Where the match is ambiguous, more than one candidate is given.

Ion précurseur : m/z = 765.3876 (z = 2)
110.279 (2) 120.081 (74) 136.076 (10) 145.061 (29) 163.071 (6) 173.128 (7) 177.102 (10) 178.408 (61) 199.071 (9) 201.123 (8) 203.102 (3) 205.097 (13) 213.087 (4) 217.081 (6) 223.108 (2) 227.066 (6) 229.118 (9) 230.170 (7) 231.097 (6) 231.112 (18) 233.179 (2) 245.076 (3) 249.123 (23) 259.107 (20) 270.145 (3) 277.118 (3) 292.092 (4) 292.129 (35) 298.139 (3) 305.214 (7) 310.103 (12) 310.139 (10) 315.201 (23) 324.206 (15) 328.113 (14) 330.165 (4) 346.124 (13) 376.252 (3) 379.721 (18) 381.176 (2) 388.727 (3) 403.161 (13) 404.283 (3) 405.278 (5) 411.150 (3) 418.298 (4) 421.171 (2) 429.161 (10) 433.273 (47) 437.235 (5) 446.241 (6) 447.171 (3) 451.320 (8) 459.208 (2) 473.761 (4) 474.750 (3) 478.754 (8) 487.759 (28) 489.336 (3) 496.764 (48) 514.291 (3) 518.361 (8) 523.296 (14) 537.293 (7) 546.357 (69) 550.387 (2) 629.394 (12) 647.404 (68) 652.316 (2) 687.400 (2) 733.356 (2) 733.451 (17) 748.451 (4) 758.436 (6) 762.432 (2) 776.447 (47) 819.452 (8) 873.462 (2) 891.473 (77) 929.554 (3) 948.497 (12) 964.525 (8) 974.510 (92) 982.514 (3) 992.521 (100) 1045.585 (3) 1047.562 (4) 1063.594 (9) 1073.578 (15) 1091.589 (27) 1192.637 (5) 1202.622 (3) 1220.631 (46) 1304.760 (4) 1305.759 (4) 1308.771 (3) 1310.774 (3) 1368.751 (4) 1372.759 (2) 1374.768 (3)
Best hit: [TMTpro]-QITEDTVEFGS
Estimated probability: 99%
PTMs: a TMTpro tag on the N-terminus
Calculated mass: 1528.7582 Da
Bond coverage: 9 of 10
Neutral mass: 1528.761 Da
Stretches of unproven order: G10-S11
Annotation:
120.081,immonium F
145.061,y2-H2O
163.071,y2
173.128,internal TV-CO
177.102,internal FG-CO
199.071,internal DT-H2O
201.123,internal TV
203.102,internal TE-CO
205.097,internal FG
213.087,internal TE-H2O
217.081,internal DT
227.066,internal ED-H2O
229.118,internal VE
231.097,internal TE
245.076,internal ED
249.123,internal EF-CO
259.107,internal EF-H2O
277.118,internal EF
292.129,y3-H2O
305.214,intact tag
310.139,y3
328.113,internal TED-H2O
330.165,internal TVE
346.124,internal TED
405.278,a1
421.171,y4-H2O
433.273,b1
447.171,internal TEDT
459.208,internal ITED
518.361,a2
546.357,b2
629.394,b3-H2O
647.404,b3
748.451,a4
758.436,b4-H2O
776.447,b4
873.462,b5-H2O
891.473,b5
964.525,a6
974.510,b6-H2O
992.521,b6
1063.594,a7
1073.578,b7-H2O
1091.589,b7
1192.637,a8
1202.622,b8-H2O
1220.631,b8

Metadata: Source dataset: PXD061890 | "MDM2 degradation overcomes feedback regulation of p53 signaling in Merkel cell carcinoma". Source organism: Homo sapiens. The proteins had been digested by trypsin. Instrument: Orbitrap Fusion Lumos (fragmentation by HCD).